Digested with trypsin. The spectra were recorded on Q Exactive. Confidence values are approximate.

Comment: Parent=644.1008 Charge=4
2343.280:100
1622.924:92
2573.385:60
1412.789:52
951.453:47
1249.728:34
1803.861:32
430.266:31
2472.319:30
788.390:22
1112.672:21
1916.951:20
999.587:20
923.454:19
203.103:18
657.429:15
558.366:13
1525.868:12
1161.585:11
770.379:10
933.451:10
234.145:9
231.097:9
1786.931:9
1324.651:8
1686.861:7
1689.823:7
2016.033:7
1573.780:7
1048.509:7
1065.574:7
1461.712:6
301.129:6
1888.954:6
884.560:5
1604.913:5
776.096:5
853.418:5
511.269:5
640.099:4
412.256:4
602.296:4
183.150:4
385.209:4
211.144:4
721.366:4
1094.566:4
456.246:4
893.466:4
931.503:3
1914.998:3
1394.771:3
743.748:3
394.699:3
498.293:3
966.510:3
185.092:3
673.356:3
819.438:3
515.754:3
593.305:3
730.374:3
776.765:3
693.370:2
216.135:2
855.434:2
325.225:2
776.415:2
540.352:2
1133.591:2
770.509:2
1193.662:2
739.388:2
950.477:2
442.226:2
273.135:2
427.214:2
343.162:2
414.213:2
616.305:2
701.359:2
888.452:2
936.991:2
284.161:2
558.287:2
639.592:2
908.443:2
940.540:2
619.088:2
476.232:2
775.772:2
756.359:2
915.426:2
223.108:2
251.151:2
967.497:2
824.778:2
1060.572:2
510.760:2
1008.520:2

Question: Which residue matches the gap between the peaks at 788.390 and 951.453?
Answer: A difference of 163.063 is observed; it matches tyrosine (Y), residue mass 163.063.

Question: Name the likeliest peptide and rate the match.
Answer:
1) TENTRVSYPIYHIDNIVKPVSK (secure, 99%)

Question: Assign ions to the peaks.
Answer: 2343.280 y20; 1622.924 y14; 2573.385 parent; 1412.789 y12; 951.453 b8; 1249.728 y11; 1803.861 b15; 430.266 y4; 2472.319 y21; 788.390 b7; 1112.672 y10; 1916.951 b16; 999.587 y9; 923.454 a8; 203.103 a2; 657.429 y6; 558.366 y5; 1525.868 y13; 1161.585 b10; 770.379 b7-H2O; 933.451 b8-H2O; 234.145 y2; 231.097 b2; 1324.651 b11; 1689.823 b14; 2016.033 b17; 1048.509 b9; 1461.712 b12; 301.129 int YH; 1888.954 a16; 884.560 y8; 1604.913 y14-H2O; 511.269 int PIYH; 412.256 y4-H2O; 602.296 b5; 183.150 int PI-CO; 211.144 int PI; 456.246 int IDNI; 1394.771 y12-H2O; 743.748 y19^3+; 394.699 b7^2+; 515.754 b9-H2O^2+; 216.135 y2-H2O; 325.225 int VKP; 540.352 y5-H2O; 1133.591 a10; 770.509 y7; 273.135 int YH-CO; 343.162 int IDN; 414.213 int IYH; 701.359 b6; 284.161 int PVS; 639.592 parent-H2O^4+; 476.232 b8^2+; 251.151 int HI; 824.778 y21^3+; 1008.520 b17^2+

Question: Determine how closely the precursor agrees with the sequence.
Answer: Compared with the calculated m/z (644.0985), the error amounts to +3.6 ppm.

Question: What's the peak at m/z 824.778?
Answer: The peak at m/z 824.778 is y21^3+: the last 21 residues (ENTRVSYPIYHIDNIVKPVSK), charge 3+.

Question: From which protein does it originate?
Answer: Phosphoenolpyruvate carboxykinase (ATP) (pckA, P41033, Salmonella typhimurium), residues 328 to 349; it is shared, with other genes numbering 4.